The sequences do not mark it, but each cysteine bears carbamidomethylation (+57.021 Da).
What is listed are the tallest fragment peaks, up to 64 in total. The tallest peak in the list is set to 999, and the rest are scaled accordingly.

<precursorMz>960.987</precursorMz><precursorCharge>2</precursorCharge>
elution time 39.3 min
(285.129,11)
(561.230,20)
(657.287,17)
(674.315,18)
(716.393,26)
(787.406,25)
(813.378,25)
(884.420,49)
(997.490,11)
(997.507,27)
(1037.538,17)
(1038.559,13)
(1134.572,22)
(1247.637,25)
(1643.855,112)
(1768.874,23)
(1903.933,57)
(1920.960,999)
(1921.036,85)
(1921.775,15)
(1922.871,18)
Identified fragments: 813.38 [y7] | 884.42 [y8 +A] | 997.51 [y9 +L] | 1134.57 [y10 +H] | 1247.64 [y11 +I] | 716.39 [y13++ +AI] | 1643.86 [y15 +PD] | 561.23 [b5] | 674.32 [b6 +I] | 787.41 [b7 +I] | 1037.54 [b9 +HL] | 657.29 [b6-NH3] | 1920.96 [precursor]
Potential peptides:
1. YNPDAIIHLAAESHVDR 99%
Formula: C84H129N25O27 | Theoretical neutral mass: 1919.9490 Da | Matched intensity: 86% | Bond coverage: 8 of 16 | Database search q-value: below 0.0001 | Source protein: dTDP-glucose 4,6-dehydratase (rfbB, A0A3M7LFV1) | Location: 74-90 | Protein's organism: Chryseobacterium nematophagum | Neutral mass: 1919.959 Da | Order taken from the database: Y1-N2, P3-D4, A11-R17

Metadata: The sample comes from Chryseobacterium nematophagum. Conditions of this sample: material: culture supernatant (secreted proteins); time: overnight culture; extract: TCA precipitation. The enzyme used for digestion was trypsin. The peptides were measured on timsTOF HT.